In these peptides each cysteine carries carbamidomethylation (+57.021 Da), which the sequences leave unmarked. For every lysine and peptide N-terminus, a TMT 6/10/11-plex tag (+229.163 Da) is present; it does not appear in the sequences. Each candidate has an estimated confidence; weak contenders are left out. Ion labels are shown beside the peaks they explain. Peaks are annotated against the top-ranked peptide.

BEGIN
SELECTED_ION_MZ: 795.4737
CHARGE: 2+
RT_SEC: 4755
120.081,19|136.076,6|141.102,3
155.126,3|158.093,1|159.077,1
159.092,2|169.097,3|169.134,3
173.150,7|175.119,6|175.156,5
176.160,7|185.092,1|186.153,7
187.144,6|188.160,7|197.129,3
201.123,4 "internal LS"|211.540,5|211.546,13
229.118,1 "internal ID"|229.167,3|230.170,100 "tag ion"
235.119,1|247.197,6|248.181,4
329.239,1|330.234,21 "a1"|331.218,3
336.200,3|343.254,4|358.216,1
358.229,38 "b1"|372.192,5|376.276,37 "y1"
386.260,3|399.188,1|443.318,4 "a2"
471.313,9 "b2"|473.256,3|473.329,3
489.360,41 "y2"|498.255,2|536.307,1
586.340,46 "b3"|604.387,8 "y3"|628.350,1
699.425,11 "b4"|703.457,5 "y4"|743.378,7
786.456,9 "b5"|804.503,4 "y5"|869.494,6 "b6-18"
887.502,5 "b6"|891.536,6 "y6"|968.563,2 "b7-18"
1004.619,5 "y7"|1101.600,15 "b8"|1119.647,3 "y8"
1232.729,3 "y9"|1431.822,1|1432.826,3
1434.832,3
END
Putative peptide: QIDLSTVDLK, highly likely
Cleavages seen: 9 of 9
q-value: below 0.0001
Organism: Mus musculus
Precursor neutral mass: 1588.933 Da

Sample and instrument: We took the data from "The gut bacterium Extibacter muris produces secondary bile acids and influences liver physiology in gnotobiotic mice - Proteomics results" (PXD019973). Material from Mus musculus was analysed. The sample: material: liver. Enzyme used for proteolysis: trypsin. Spectrometer: Q Exactive HF.